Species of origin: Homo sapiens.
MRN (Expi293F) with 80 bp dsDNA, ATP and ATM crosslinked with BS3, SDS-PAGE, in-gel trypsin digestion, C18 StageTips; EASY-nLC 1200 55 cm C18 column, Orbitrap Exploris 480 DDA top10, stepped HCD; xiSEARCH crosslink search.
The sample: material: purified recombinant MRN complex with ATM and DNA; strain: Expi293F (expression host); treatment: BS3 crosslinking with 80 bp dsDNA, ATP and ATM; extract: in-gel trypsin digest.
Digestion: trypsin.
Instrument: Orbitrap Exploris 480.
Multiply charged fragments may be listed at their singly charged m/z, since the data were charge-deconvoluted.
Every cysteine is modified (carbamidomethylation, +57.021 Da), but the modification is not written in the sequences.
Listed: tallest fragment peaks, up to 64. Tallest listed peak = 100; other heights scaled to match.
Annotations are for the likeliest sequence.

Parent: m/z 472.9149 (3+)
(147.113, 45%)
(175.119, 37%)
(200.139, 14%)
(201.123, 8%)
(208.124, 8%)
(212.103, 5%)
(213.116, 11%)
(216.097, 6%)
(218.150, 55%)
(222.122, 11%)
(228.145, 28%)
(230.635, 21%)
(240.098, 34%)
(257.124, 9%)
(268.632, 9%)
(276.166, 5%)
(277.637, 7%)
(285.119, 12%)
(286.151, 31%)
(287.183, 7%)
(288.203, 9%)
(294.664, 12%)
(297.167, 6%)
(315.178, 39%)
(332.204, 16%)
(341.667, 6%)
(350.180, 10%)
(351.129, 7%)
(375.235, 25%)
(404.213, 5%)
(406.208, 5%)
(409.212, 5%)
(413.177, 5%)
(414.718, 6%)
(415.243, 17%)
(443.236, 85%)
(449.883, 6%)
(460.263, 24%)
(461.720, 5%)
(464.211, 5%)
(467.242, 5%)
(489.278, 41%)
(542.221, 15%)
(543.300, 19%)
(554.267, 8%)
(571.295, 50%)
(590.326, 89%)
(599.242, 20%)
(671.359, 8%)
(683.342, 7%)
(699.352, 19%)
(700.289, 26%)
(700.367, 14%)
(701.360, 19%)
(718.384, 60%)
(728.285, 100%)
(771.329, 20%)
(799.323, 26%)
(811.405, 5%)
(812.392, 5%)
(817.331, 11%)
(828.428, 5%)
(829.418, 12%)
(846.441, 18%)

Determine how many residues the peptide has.
12 residues in total.

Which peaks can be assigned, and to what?
590.326 → y5+
443.236 → b4+
718.384 → y6+
571.295 → b5+
489.278 → y4+
315.178 → b3+
175.119 → y1+
286.151 → b5++
228.145 → b2+
375.235 → y3+
699.352 → b6+
543.300 → a5+
701.360 → y6-NH3+
846.441 → y7+
415.243 → a4+
700.367 → y6-H2O+
829.418 → y7-NH3+
222.122 → b4++
213.116 → b4-H2O++
350.180 → b6++
257.124 → internal QQ
288.203 → y2+
554.267 → b5-NH3+
201.123 → internal SI
671.359 → a6+
287.183 → a3+
277.637 → b5-NH3++
297.167 → b3-H2O+
216.097 → internal SQ
414.718 → y7-H2O++
341.667 → b6-NH3++
828.428 → y7-H2O+
467.242 → precursor-NH3+++

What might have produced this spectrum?
RASQQQQTNSIR, near certain, 99%

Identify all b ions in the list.
b2, b3, b4, b5 and b6.